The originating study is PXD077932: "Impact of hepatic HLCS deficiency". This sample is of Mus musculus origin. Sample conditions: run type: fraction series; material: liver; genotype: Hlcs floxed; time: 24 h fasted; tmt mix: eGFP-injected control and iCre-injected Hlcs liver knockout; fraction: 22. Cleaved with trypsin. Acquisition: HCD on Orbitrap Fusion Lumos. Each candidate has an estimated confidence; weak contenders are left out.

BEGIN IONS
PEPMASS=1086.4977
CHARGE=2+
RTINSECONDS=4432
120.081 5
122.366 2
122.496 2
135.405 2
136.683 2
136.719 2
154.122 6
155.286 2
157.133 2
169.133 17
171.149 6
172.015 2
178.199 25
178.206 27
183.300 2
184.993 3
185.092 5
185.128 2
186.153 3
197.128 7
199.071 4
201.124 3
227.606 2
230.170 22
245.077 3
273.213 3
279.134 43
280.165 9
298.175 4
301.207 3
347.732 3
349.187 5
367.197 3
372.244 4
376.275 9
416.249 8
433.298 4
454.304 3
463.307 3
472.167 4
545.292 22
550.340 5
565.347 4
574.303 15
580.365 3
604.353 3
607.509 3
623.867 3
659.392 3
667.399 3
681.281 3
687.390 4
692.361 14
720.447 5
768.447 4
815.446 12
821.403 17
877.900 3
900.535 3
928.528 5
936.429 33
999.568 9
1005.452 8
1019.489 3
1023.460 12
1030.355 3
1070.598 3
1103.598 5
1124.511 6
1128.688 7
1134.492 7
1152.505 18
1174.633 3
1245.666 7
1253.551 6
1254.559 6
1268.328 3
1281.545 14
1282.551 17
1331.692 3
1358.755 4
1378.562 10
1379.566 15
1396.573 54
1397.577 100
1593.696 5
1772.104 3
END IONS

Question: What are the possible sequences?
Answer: (tmt)-WEFEDSEEDPVTSIPY
Confidence: high

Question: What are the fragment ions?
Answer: imm F at 120.081, tag ion at 230.170, y2 at 279.134, internal PVT-H2O at 280.165, internal PVT at 298.175, b1 at 416.249, b2 at 545.292, b3 at 692.361, b4 at 821.403, b5 at 936.429, b6-H2O at 1005.452, b6 at 1023.460, a7 at 1124.511, b7-H2O at 1134.492, b7 at 1152.505, a8 at 1253.551, a8 M+1 at 1254.559, b8 at 1281.545, b8 M+1 at 1282.551, b9-H2O at 1378.562, b9-H2O M+1 at 1379.566, b9 at 1396.573

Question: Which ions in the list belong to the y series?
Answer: y2.